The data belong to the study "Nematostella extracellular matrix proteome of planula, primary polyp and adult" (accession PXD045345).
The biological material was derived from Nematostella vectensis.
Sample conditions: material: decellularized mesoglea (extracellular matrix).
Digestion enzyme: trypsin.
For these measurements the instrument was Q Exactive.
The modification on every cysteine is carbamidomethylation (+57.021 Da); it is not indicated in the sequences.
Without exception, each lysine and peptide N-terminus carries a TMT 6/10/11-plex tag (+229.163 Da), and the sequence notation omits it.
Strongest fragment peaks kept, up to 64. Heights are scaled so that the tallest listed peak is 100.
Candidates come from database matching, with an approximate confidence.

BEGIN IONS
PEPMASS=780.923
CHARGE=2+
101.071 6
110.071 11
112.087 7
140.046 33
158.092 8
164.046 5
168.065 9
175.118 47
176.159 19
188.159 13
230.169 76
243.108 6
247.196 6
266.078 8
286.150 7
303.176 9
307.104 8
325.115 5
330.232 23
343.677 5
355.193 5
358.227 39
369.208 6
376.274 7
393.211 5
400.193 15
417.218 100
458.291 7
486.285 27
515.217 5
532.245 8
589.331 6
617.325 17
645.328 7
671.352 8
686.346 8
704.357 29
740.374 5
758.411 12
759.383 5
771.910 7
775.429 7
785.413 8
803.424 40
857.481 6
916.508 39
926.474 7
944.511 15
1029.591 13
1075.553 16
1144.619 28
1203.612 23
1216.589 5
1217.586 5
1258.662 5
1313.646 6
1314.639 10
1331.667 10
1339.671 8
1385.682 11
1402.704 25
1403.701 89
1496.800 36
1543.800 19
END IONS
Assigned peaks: {"175.118": "y1", "303.176": "y2", "417.218": "y3", "532.245": "y4", "645.328": "y5", "758.411": "y6", "857.481": "y7", "944.511": "y8", "1075.553": "y9", "1203.612": "y10", "358.227": "b1", "486.285": "b2", "617.325": "b3", "704.357": "b4", "803.424": "b5", "916.508": "b6", "1029.591": "b7", "1144.619": "b8", "1258.662": "b9", "158.092": "y1-17", "286.150": "y2-17", "400.193": "y3-17", "515.217": "y4-17", "686.346": "b4-18", "785.413": "b5-18", "330.232": "a1", "458.291": "a2", "589.331": "a3", "775.429": "a5", "771.910": "precursor-18^2", "243.108": "int. NQ", "101.071": "imm(Q)", "112.087": "imm(R-17)", "230.169": "whole tag"}
First choice: QQMSVLIDNQR, 99%
Calculated mass: 1559.8293 Da
Intensity explained: 63%
Backbone bonds with an ion: 10 of 10
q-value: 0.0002
Protein match: MACPF domain-containing protein (NEMVEDRAFT_v1g204809, A7S0A0)
Precursor neutral mass: 1559.831 Da
Residues whose order the peaks leave open: none